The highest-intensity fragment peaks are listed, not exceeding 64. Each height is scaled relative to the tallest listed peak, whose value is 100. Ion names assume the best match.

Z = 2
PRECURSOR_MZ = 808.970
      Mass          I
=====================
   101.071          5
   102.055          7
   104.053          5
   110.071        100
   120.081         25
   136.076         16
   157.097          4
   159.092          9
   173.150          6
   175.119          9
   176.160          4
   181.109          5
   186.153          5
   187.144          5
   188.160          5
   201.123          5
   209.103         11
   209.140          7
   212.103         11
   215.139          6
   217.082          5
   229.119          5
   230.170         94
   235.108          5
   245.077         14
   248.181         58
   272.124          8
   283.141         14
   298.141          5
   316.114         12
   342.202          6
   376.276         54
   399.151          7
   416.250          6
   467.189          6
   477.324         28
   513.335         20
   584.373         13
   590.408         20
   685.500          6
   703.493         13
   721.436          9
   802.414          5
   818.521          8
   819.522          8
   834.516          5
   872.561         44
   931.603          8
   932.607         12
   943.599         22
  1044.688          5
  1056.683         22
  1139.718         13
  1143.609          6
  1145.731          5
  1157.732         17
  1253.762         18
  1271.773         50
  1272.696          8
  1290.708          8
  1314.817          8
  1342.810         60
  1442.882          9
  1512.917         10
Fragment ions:
mz,ion
376.276,y1
477.324,y2
590.408,y3
703.493,y4
818.521,y5
931.603,y6
1044.688,y7
1145.731,y8
157.097,b2
272.124,b3
102.055,imm. E
230.170,whole tag
Rank 1: GVDEATIIDILTK(tmt)
Assignment confidence: near certain
Chemical formula: C69[13C]4H126N15[15N]O24
Calculated mass: 1615.9235 Da
Intensity explained: 25%
Backbone bonds with an ion: 10 of 12
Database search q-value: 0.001
Source protein: Annexin A1 (ANXA1, P04083)
Residues: 59-71
Protein's organism: Homo sapiens
Observed mass: 1615.925 Da

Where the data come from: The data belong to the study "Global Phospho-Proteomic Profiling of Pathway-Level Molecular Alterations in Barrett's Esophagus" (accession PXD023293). The sample was prepared from Homo sapiens. The digest was prepared with trypsin. Spectra from Q Exactive HF-X. The peak lists were processed by MaxQuant, which moves fragments of known charge to their 1+ m/z.